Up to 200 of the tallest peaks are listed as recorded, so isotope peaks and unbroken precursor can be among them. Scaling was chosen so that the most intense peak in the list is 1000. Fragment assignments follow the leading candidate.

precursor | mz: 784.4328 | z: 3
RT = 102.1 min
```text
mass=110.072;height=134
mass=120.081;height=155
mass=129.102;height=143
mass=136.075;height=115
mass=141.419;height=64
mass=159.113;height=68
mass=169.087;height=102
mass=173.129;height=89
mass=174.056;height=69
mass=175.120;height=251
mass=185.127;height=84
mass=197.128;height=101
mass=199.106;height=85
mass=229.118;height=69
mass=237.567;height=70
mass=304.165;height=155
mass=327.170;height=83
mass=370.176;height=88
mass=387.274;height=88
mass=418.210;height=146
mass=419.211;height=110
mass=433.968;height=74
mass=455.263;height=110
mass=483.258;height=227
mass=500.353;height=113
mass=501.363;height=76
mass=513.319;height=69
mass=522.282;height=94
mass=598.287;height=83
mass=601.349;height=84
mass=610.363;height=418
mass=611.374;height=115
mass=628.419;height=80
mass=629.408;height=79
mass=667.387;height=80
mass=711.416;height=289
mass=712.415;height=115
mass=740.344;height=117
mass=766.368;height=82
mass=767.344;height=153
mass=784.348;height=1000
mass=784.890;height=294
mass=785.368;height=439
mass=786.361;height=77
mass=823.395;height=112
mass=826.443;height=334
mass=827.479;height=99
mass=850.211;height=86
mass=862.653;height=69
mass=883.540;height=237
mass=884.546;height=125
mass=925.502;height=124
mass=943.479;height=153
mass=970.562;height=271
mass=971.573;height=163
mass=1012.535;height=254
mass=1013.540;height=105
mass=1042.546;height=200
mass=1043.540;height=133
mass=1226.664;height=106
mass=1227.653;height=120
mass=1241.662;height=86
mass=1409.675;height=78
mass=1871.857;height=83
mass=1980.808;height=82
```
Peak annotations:
y1 +R	175.120
y5	513.319
y6 +P	610.363
y7 +T	711.416
y8 +D	826.443
y9 +V	925.502
y10 +S	1012.535
b9	943.479
b10 +V	1042.546
b12 +IA	1226.664
y7 isotope	712.415
y10 isotope	1013.540
Proposed peptide: IKTEDGEGIVIALSVDTPPAAVR (90%)
Modifications: none; Monoisotopic mass: 2350.2744 Da; Error: +0.9 ppm; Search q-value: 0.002; Residues whose order the peaks leave open: I1-I9, I11-A12, P19-V22

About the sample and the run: Digestion enzyme: trypsin. Fragmentation by HCD.